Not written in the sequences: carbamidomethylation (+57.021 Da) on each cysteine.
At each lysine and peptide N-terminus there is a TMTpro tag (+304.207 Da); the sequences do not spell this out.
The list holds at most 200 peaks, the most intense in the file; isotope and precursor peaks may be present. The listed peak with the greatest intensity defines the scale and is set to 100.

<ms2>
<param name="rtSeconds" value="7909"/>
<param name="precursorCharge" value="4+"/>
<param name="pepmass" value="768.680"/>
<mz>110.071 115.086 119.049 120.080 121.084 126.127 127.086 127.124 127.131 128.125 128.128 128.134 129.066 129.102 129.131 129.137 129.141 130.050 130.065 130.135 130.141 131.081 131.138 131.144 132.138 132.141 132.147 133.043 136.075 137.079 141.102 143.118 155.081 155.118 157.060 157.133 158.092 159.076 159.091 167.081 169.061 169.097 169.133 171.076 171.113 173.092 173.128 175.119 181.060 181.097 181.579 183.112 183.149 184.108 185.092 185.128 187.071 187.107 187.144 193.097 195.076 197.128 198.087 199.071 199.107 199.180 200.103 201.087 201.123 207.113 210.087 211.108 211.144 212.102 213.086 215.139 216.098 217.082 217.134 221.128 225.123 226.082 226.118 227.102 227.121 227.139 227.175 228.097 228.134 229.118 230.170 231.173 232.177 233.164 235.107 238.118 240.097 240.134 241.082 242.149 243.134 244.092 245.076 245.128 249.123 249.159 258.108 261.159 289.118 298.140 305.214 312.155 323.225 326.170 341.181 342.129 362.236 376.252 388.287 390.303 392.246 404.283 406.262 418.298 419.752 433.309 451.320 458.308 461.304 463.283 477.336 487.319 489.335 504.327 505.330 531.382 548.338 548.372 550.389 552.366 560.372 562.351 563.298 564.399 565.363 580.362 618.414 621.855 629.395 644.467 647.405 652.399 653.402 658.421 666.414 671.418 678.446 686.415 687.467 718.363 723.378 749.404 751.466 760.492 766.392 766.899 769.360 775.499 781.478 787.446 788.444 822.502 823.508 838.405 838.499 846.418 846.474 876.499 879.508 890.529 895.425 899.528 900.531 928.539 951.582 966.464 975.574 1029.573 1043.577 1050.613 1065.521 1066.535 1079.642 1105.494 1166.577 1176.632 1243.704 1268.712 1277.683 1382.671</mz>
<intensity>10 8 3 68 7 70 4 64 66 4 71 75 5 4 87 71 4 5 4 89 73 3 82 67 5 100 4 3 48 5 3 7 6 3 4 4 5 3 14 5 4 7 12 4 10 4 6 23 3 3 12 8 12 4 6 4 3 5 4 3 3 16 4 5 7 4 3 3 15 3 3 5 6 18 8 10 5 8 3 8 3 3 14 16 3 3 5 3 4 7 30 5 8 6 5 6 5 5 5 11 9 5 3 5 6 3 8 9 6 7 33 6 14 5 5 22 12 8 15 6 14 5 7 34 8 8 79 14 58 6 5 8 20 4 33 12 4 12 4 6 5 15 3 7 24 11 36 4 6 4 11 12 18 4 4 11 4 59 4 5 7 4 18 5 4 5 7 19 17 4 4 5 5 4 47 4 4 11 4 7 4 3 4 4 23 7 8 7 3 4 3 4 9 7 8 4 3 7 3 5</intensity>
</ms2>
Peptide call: SIIYGLQYLFLEPNPEDPLNK (prob. 0.99)
Mods: only the fixed ones
Elemental formula: C132[13C]14H225N27[15N]4O40
Theoretical neutral mass: 3070.6876 Da
Cleavages seen: 12 of 20
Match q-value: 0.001
Organism: Mus musculus
Precursor neutral mass: 3070.691 Da
Order not fixed by the main ion series: Y8-E16
Annotation: imm(F) at 120.080; imm(F) M+1 at 121.084; reporter at 126.127; reporter at 127.124; reporter at 127.131; reporter at 128.125; reporter at 128.128; reporter at 128.134; reporter at 129.131; reporter at 129.137; reporter at 129.141; reporter at 130.135; reporter at 130.141; reporter at 131.138; reporter at 131.144; reporter at 132.138; reporter at 132.141; reporter at 132.147; imm(Y) at 136.075; imm(Y) M+1 at 137.079; tag ion at 305.214; internal DPL at 326.170; internal PED at 342.129; b1 at 392.246; y1-H2O at 433.309; y1 at 451.320; a2 at 477.336; b2-H2O at 487.319; b2 at 505.330; y2-NH3 at 548.338; y2 at 565.363; b3 at 618.414; y3 at 678.446; y4 at 775.499; b4 at 781.478; b5 at 838.499; y5 at 890.529; b6 at 951.582; b7 at 1079.642

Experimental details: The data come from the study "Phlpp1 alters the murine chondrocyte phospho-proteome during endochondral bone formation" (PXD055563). The biological source of the sample is Mus musculus. Conditions of this sample: material: chondrocytes; extract: total protein (unenriched); fraction: 08. Enzyme: trypsin. The mass spectrometer was Orbitrap Fusion Lumos.